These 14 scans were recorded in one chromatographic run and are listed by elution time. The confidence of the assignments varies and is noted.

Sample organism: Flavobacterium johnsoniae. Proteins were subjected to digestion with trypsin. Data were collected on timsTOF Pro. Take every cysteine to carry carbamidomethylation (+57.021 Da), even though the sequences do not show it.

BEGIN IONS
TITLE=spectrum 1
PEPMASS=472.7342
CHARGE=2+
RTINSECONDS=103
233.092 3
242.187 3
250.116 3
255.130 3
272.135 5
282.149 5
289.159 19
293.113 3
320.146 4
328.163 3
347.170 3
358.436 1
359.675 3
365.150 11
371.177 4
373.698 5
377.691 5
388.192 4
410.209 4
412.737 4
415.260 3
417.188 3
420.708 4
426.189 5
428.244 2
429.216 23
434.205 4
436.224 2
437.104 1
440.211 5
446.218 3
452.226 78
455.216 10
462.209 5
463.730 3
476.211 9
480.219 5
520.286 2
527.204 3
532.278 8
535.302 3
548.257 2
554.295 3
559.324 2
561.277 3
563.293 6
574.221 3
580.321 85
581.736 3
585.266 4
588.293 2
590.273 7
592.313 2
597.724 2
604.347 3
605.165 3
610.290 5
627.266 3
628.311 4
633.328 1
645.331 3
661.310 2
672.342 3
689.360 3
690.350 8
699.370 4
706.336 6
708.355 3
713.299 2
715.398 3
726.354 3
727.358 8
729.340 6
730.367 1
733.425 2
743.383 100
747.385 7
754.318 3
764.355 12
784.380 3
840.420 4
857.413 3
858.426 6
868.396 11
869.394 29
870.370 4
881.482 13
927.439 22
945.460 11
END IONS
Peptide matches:
- SNYKYNR: 99%
Modified residues: none; Cleavages seen: 5 of 6; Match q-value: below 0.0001
Fragment ions:
272.135  y2-NH3
282.149  y4-NH3++
289.159  y2
320.146  b5-NH3++
365.150  b3
420.708  y6-NH3++
429.216  y6++
452.226  y3
463.730  precursor-H2O++
476.211  b4-NH3
563.293  y4-NH3
580.321  y4
726.354  y5-NH3
743.383  y5
857.413  y6

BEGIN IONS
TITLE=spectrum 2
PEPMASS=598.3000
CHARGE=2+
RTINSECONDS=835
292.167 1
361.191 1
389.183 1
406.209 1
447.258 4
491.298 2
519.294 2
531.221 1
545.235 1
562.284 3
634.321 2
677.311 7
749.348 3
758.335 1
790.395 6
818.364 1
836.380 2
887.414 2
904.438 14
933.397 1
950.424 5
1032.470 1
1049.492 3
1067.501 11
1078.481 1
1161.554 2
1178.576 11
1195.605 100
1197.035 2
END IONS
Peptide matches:
- KYNIDDSNVK: 99%
Modified residues: none; Cleavages seen: 9 of 9; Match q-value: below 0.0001; Source protein: Hypothetical lipoprotein (Fjoh_2342, A5FHF7); Species: Flavobacterium johnsoniae
Fragment ions:
292.167  b2
389.183  b3-NH3
406.209  b3
447.258  y4
491.298  a4
519.294  b4
562.284  y5
634.321  b5
677.311  y6
749.348  b6
790.395  y7
818.364  b7-H2O
836.380  b7
887.414  y8-NH3
904.438  y8
933.397  b8-NH3
950.424  b8
1032.470  b9-NH3
1049.492  b9
1067.501  y9
1195.605  precursor

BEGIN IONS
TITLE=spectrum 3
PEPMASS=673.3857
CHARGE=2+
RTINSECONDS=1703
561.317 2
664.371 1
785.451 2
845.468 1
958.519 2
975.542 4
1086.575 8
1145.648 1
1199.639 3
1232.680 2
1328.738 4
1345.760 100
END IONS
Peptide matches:
- LSFGRPSVNQLK: 99%
Modified residues: none; Cleavages seen: 5 of 11; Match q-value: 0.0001; Source protein: Putative NADPH-quinone reductase (Modulator of drug activity B) (SAMN05444388_1021, A0A1M5IAZ4); Species: Flavobacterium johnsoniae
Fragment ions:
561.317  b5
785.451  y7
958.519  b9
1086.575  b10
1145.648  y10
1232.680  y11
1345.760  precursor

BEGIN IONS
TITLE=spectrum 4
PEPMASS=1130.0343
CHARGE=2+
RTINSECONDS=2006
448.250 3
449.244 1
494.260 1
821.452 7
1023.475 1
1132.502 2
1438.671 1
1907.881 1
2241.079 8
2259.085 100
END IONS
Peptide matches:
- STYGINGNVDQSTTPYITATR: 60%
Fragment ions:
448.250  y4
821.452  y7
1132.502  b11-NH3
1438.671  b14
2259.085  precursor

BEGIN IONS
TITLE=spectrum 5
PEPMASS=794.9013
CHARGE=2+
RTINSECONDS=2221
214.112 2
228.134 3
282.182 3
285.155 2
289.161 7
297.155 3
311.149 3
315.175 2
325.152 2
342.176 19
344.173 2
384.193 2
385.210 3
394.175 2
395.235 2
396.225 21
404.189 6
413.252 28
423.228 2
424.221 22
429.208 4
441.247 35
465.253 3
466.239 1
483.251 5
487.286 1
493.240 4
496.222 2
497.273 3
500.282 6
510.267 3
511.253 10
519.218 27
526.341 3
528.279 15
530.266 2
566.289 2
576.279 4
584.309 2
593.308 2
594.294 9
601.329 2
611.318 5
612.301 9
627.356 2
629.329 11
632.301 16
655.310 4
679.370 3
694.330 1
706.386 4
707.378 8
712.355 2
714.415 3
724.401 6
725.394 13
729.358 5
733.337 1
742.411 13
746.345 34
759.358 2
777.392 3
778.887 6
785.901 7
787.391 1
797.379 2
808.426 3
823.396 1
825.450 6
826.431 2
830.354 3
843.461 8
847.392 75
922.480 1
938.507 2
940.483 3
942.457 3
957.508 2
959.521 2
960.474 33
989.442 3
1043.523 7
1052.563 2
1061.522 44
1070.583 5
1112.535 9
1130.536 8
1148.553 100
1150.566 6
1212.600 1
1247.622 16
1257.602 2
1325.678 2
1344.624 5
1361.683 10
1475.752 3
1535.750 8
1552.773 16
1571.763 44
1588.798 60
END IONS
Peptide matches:
- GGLNVSTLTNIDDNR: 99%
Modified residues: none; Cleavages seen: 11 of 14; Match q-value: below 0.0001; Source protein: Outer membrane protein beta-barrel domain-containing protein (SAMN05444388_101864, A0A1M5HHW4); Species: Flavobacterium johnsoniae
Fragment ions:
228.134  b3
285.155  int. GLN
289.161  y2
325.152  b4-NH3
342.176  b4
404.189  y3
413.252  a5
424.221  b5-NH3
441.247  b5
500.282  a6
510.267  b6-H2O
511.253  b6-NH3
519.218  y4
528.279  b6
601.329  a7
611.318  b7-H2O
612.301  b7-NH3
629.329  b7
632.301  y5
714.415  a8
724.401  b8-H2O
725.394  b8-NH3
729.358  y13-NH3++
742.411  b8
746.345  y6
785.901  precursor-H2O++
825.450  b9-H2O
826.431  b9-NH3
830.354  y7-NH3
843.461  b9
847.392  y7
940.483  b10-NH3
942.457  y8-H2O
957.508  b10
960.474  y8
1043.523  y9-H2O
1052.563  b11-H2O
1061.522  y9
1070.583  b11
1130.536  y10-H2O
1148.553  y10
1247.622  y11
1344.624  y12-NH3
1361.683  y12
1588.798  precursor

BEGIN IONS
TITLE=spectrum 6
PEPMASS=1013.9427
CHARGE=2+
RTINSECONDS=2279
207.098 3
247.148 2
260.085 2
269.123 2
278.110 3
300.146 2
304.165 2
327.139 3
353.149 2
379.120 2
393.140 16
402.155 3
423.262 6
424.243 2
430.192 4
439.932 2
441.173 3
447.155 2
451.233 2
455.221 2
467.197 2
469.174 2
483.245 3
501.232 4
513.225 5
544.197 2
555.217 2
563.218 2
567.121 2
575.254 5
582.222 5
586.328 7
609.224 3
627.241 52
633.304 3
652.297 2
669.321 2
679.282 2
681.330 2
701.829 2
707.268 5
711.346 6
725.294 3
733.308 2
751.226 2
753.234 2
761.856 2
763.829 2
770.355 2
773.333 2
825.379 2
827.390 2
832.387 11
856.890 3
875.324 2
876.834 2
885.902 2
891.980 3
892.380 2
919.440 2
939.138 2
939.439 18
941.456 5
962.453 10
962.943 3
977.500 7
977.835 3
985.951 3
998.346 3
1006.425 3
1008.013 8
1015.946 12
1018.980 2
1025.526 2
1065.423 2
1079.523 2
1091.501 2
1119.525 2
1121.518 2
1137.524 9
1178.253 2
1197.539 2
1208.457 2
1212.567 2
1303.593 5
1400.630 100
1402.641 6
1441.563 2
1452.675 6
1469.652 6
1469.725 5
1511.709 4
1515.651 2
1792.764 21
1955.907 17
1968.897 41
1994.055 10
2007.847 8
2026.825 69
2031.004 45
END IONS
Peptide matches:
- AYYNDPPDEDNFYLYK: 99%
Modified residues: none; Cleavages seen: 8 of 15; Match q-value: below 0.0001; Source protein: DUF4249 domain-containing protein (SAMN05444388_10681, A0A1M5PXD9); Species: Flavobacterium johnsoniae
Fragment ions:
393.140  int. YND
423.262  y3
586.328  y4
609.224  b5-H2O
627.241  b5
652.297  y10++
707.268  b6-NH3
962.453  y7
1065.423  b9
1091.501  y8
1303.593  y10
1400.630  y11
1441.563  b12
1515.651  y12
1792.764  y14

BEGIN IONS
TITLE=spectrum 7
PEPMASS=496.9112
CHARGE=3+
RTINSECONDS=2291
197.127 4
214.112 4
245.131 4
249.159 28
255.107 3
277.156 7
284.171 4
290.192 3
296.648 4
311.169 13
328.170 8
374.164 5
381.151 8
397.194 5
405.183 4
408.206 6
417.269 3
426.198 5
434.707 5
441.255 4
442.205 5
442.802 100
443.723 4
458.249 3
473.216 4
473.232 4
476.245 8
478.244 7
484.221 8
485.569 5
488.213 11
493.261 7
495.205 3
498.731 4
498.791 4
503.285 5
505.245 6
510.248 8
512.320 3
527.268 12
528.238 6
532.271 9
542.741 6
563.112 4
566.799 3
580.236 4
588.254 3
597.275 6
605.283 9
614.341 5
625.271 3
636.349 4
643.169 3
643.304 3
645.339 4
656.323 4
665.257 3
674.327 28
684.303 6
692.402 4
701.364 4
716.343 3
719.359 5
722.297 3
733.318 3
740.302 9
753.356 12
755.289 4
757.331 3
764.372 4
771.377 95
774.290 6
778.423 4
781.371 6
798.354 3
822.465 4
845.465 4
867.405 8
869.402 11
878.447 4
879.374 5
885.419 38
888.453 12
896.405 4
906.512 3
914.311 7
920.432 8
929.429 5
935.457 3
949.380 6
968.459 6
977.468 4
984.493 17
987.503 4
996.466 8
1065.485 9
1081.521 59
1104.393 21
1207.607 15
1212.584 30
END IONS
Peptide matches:
- YIMPVNPFENHK: 90%
Modified residues: none; Cleavages seen: 7 of 11; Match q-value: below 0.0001
Fragment ions:
249.159  a2
277.156  b2
284.171  y2
311.169  int. PVN
328.170  int. MPV
381.151  int. ENH
434.707  y7-NH3++
441.255  int. IMPV
488.213  int. NPFE
505.245  b4
532.271  y9-H2O++
625.271  int. PFENH
656.323  y5-H2O
674.327  y5
753.356  y6-H2O
771.377  y6
867.405  y7-H2O
885.419  y7
984.493  y8
1081.521  y9
1212.584  y10

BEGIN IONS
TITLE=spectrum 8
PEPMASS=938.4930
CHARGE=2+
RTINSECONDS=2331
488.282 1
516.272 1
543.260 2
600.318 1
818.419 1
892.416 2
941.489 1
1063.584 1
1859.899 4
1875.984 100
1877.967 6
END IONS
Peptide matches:
- KNPSASLDIIGYADQVGK: 60%
Fragment ions:
1063.584  y10
1875.984  precursor

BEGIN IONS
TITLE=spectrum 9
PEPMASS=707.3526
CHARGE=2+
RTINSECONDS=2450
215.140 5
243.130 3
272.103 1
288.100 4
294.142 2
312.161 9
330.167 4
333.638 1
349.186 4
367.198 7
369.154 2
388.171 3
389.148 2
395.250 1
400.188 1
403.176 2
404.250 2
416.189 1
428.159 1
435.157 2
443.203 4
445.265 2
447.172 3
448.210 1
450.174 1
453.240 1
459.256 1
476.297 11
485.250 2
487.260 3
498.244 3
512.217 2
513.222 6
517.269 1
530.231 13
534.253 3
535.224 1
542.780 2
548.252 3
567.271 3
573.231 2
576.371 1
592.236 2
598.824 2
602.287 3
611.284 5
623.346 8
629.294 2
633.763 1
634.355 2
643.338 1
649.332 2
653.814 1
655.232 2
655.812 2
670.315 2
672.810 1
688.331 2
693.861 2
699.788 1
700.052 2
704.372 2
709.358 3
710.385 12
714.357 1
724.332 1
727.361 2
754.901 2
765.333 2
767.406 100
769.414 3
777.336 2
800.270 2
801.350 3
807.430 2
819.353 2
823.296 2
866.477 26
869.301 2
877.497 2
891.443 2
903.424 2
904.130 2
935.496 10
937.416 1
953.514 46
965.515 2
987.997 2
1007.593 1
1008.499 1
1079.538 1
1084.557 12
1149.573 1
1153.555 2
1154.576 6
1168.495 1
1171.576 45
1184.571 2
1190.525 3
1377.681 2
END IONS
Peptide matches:
- EISMSVGSFSTLR: 99%
Modified residues: none; Cleavages seen: 7 of 12; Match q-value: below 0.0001; Source protein: Ferrichrome-iron receptor (BKM63_15575, A0A1J7CN82); Species: Flavobacterium johnsoniae
Fragment ions:
215.140  a2
243.130  b2
312.161  b3-H2O
330.167  b3
443.203  b4-H2O
459.256  y4-NH3
530.231  b5-H2O
534.253  y10-NH3++
542.780  y10++
623.346  y5
629.294  b6-H2O
710.385  y6
767.406  y7
866.477  y8
935.496  y9-H2O
953.514  y9
1084.557  y10
1153.555  y11-H2O
1171.576  y11

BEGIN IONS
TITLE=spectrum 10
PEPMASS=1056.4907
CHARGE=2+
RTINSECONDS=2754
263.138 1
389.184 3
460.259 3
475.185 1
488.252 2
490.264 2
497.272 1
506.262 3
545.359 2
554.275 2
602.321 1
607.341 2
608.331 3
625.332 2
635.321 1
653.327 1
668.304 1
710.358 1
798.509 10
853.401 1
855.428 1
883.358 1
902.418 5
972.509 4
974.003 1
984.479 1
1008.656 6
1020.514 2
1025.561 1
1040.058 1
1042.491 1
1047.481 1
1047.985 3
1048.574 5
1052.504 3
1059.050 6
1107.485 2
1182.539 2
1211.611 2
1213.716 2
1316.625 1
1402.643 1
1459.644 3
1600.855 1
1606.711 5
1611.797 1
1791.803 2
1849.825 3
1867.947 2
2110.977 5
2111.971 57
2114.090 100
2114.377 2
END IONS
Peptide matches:
- VYGSVFGGYMSQNDFALEK: 90%
Modified residues: none; Cleavages seen: 7 of 18; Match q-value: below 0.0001; Source protein: SusC-like TonB-dependent receptor (Fjoh_2008, A5FIC5); Species: Flavobacterium johnsoniae
Fragment ions:
263.138  b2
389.184  b4-H2O
488.252  b5-H2O
506.262  b5
607.341  y5
625.332  a6
635.321  b6-H2O
653.327  b6
710.358  b7
853.401  y15++
1047.481  precursor-H2O++
1047.985  precursor-NH3++
1182.539  y10
1402.643  y12
1459.644  y13
1606.711  y14
1849.825  y17
2111.971  precursor

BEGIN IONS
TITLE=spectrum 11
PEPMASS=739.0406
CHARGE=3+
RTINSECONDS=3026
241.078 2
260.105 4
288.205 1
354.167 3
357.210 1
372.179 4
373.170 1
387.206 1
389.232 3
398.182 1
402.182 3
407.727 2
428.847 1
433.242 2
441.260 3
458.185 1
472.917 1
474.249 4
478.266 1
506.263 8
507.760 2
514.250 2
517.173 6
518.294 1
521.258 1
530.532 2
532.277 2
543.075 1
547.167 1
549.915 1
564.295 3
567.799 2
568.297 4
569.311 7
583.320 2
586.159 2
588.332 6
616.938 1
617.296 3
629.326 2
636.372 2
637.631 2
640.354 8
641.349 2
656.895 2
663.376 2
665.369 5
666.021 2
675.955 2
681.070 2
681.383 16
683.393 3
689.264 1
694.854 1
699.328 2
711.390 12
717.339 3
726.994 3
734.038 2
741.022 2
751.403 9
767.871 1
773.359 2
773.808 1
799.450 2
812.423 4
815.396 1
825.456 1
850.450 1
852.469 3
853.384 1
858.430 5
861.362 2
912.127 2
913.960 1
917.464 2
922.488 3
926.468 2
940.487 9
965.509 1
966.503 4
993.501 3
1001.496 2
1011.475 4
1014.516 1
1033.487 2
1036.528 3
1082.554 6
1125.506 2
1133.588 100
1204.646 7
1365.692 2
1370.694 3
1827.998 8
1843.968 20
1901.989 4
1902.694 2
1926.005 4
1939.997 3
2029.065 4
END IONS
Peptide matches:
- EEIPLVMQAAPADVYAQIEK: 90%
Modified residues: none; Cleavages seen: 12 of 19; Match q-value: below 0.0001; Source protein: Starch-binding associating with outer membrane (SAMN05444388_101373, A0A1M5GES7); Species: Flavobacterium johnsoniae
Fragment ions:
241.078  b2-H2O
260.105  int. MQ
354.167  b3-H2O
372.179  b3
389.232  y3
402.182  int. MQAA
474.249  y8-H2O++
564.295  b5-H2O
569.311  int. PLVMQ
588.332  y5
617.296  int. PADVYA
629.326  y12-H2O++
640.354  int. PLVMQA
663.376  b6-H2O
681.383  b6
751.403  y6
767.871  y14++
812.423  b7
850.450  y7
913.960  y17-NH3++
922.488  y17++
940.487  b8
965.509  y8
993.501  b9-H2O
1036.528  y9
1082.554  b10
1133.588  y10
1365.692  b13
1843.968  y17
1939.997  b18

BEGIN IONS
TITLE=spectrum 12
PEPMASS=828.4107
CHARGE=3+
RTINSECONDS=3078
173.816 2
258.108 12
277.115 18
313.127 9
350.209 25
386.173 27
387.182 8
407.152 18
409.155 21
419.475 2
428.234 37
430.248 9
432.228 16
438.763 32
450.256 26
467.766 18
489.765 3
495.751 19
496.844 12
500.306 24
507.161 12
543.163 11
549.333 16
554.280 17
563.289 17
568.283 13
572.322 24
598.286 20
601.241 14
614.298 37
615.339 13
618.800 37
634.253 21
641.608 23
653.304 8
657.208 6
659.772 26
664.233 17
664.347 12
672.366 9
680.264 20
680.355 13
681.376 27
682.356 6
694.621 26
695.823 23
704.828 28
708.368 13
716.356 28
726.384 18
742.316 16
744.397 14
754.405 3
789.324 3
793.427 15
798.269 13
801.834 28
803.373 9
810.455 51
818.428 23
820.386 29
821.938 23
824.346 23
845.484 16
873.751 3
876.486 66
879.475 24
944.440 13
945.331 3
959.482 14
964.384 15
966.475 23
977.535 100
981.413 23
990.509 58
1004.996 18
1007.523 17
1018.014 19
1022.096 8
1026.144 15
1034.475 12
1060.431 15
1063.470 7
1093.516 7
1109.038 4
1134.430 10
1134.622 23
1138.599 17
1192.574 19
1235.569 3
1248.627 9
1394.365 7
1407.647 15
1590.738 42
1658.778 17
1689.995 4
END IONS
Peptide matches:
- QWLTGLQYMNDGVTPVMVTTTK: 90%
Modified residues: none; Cleavages seen: 9 of 21; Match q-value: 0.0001; Source protein: RagB/SusD domain protein (Fjoh_3126, A5FF76); Species: Flavobacterium johnsoniae
Fragment ions:
409.155  int. YMN
428.234  b3
450.256  y4
549.333  y5
568.283  b5-H2O
680.355  y6
681.376  b6-H2O
682.356  b6-NH3
820.386  y15-NH3++
876.486  y8
977.535  y9
990.509  b8
1235.569  b10
1248.627  y12
1407.647  b12
1590.738  b14-NH3

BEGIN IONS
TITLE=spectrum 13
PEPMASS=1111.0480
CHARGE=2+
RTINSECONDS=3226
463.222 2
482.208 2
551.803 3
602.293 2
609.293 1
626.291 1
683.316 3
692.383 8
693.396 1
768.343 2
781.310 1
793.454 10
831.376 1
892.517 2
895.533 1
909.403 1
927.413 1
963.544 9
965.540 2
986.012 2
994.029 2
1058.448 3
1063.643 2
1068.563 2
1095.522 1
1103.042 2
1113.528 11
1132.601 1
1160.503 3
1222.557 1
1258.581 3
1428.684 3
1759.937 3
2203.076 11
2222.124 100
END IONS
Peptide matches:
- SFLDYGFNNTVAVTPSLTFK: 90%
Modified residues: none; Cleavages seen: 8 of 19; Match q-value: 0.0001; Source protein: Iron complex outermembrane recepter protein (SAMN05444388_10524, A0A1M5NJI6); Species: Flavobacterium johnsoniae
Fragment ions:
463.222  b4
626.291  b5
683.316  b6
793.454  y7
892.517  y8
963.544  y9
994.029  y18++
1058.448  b9
1258.581  b11
1428.684  b13

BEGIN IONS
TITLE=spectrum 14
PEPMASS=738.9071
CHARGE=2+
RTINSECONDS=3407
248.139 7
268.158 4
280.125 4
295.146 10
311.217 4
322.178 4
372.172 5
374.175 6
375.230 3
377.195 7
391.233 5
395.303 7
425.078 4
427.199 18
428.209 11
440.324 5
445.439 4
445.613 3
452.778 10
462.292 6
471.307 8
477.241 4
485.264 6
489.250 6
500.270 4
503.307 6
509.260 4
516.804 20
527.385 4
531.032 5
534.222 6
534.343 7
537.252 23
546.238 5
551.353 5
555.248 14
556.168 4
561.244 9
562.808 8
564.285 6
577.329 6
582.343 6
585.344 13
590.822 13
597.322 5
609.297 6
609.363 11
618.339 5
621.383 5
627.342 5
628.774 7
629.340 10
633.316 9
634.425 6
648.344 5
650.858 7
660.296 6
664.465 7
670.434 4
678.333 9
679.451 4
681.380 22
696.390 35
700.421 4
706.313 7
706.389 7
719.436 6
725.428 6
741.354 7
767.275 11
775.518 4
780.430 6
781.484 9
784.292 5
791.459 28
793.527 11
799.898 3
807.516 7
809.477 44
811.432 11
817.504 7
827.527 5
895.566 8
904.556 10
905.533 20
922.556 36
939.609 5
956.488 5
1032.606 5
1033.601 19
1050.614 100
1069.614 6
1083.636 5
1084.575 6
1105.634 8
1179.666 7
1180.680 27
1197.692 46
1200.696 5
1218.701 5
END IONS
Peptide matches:
- EELKPVLLQFFN: 99%
Modified residues: none; Cleavages seen: 9 of 11; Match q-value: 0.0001; Source protein: Peptidase family S33 (Fjoh_0693, A5FM35); Species: Flavobacterium johnsoniae
Fragment ions:
280.125  y2
372.172  b3
427.199  y3
452.778  b8-H2O++
500.270  b4
516.804  b9-H2O++
551.353  int. PVLLQ
555.248  y4
590.822  b10-NH3++
597.322  b5
696.390  b6
791.459  b7-H2O
809.477  b7
904.556  b8-H2O
905.533  b8-NH3
922.556  b8
1032.606  b9-H2O
1033.601  b9-NH3
1050.614  b9
1105.634  y9
1179.666  b10-H2O
1180.680  b10-NH3
1197.692  b10
1218.701  y10